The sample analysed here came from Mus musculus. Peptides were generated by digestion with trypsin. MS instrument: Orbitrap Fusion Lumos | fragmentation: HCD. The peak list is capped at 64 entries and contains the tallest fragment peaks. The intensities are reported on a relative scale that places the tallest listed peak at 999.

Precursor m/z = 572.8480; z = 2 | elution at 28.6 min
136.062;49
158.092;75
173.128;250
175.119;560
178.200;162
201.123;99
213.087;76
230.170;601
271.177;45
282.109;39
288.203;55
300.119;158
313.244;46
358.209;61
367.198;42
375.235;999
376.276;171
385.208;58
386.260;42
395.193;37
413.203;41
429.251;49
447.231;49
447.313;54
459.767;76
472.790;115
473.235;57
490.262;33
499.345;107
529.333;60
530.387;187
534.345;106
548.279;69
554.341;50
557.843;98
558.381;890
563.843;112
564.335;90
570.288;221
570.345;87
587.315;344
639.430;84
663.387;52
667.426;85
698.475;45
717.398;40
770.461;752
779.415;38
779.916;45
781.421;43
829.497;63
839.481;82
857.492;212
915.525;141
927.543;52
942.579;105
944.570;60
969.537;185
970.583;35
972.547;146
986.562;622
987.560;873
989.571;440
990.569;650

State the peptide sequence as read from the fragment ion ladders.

The precursor, m/z 572.8480 with charge state 2+, has neutral mass 1143.681 Da.

Here is the y series, read from the C-terminus and starting from water plus a proton (19.018):
y1 175.119: +156.101 = R
y2 288.203: +113.084 = L/I
y3 375.235: +87.032 = S
y4 490.262: +115.027 = D
y5 587.315: +97.053 = P
y6 944.570: +357.255 = K(+229.16)
From: last y ion; to: whole peptide (MH+); difference: 200.12 = a gap (could be L/I + S, or T + V, in either order)

b ladder as read from the N-terminus, with a proton (1.007) as the base:
b2 201.123: +200.116 = a gap (could be L/I + S, or T + V, in either order)
b3 558.381: +357.258 = K(+229.16)
b5 770.461: +212.080 = a gap (could be D + P, in either order)
b6 857.492: +87.031 = S
b7 970.583: +113.091 = L/I
Taking water and the last b ion from MH+ leaves 156.10 = R

That gives [200.116]K(tmt)PDSLR; these steps do not settle the rest. L is written for L/I.

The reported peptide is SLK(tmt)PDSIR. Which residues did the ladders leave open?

Gap 200.116 -> SL (200.116)
Peptide mass: 1143.681 Da (calculated).

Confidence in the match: 99%
What each peak is:
375.235  y3
558.381  b3
770.461  b5
230.170  tag ion
175.119  y1
587.315  y5
173.128  a2
570.288  y5-NH3
857.492  b6
530.387  a3
300.119  internal-PDS
472.790  y6(2+)
563.843  p-H2O(2+)
942.579  a7
201.123  b2
564.335  p-NH3(2+)
570.345  internal-K(tmt)PD
839.481  b6-H2O
213.087  internal-PD
158.092  y1-NH3
829.497  a6
358.209  y3-NH3
529.333  y7(2+)
944.570  y6
473.235  y4-NH3
288.203  y2
927.543  y6-NH3
429.251  b6(2+)
271.177  y2-NH3
413.203  internal-PDSI
282.109  internal-PDS-H2O
970.583  b7
490.262  y4